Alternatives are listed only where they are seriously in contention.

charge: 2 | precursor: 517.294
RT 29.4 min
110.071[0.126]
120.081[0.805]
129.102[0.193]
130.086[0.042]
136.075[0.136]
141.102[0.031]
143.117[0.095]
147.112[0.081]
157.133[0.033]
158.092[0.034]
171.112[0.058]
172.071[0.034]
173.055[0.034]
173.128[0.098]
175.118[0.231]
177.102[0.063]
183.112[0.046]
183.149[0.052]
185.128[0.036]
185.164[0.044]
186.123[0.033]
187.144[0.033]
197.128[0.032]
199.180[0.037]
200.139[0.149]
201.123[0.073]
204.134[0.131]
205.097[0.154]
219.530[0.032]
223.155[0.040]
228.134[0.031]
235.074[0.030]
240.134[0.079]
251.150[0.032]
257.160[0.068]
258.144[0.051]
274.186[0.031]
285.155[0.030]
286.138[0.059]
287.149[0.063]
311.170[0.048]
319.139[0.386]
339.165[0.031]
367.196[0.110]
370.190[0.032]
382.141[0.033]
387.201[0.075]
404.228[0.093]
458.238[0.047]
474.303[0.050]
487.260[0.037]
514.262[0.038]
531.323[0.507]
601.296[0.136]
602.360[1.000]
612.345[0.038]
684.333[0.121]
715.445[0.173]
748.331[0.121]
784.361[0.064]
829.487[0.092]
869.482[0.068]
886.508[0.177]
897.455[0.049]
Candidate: FGNIAGSIVR (confident)
Modified residues: none; Molecular formula: C46H76N14O13; Calculated monoisotopic mass: 1032.5716 Da; Neutral mass: 1032.573 Da
Peak labels:
110.071[0.126] n/a
120.081[0.805] imm. F
129.102[0.193] n/a
130.086[0.042] n/a
136.075[0.136] n/a
141.102[0.031] n/a
143.117[0.095] n/a
147.112[0.081] n/a
157.133[0.033] int IA-CO
158.092[0.034] y1-NH3
171.112[0.058] n/a
172.071[0.034] int GN
173.055[0.034] n/a
173.128[0.098] int SI-CO
175.118[0.231] y1
177.102[0.063] a2
183.112[0.046] int SI-H2O
183.149[0.052] n/a
185.128[0.036] int IA
185.164[0.044] n/a
186.123[0.033] n/a
187.144[0.033] n/a
197.128[0.032] n/a
199.180[0.037] n/a
200.139[0.149] int NI-CO
201.123[0.073] int SI
204.134[0.131] n/a
205.097[0.154] b2
219.530[0.032] n/a
223.155[0.040] n/a
228.134[0.031] int NI
235.074[0.030] n/a
240.134[0.079] int GSI-H2O
251.150[0.032] n/a
257.160[0.068] y2-NH3
258.144[0.051] int GSI
274.186[0.031] y2
285.155[0.030] int GNI
286.138[0.059] n/a
287.149[0.063] n/a
311.170[0.048] n/a
319.139[0.386] b3
339.165[0.031] n/a
367.196[0.110] n/a
370.190[0.032] n/a
382.141[0.033] n/a
387.201[0.075] n/a
404.228[0.093] n/a
458.238[0.047] n/a
474.303[0.050] y4
487.260[0.037] n/a
514.262[0.038] n/a
531.323[0.507] y5
601.296[0.136] n/a
602.360[1.000] y6
612.345[0.038] n/a
684.333[0.121] n/a
715.445[0.173] y7
748.331[0.121] n/a
784.361[0.064] n/a
829.487[0.092] y8
869.482[0.068] y9-NH3
886.508[0.177] y9
897.455[0.049] n/a

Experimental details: Recorded for this sample: organism: Homo sapiens; material: ancient dental calculus; protein fraction: insoluble (GuHCl). Enzyme used for proteolysis: trypsin.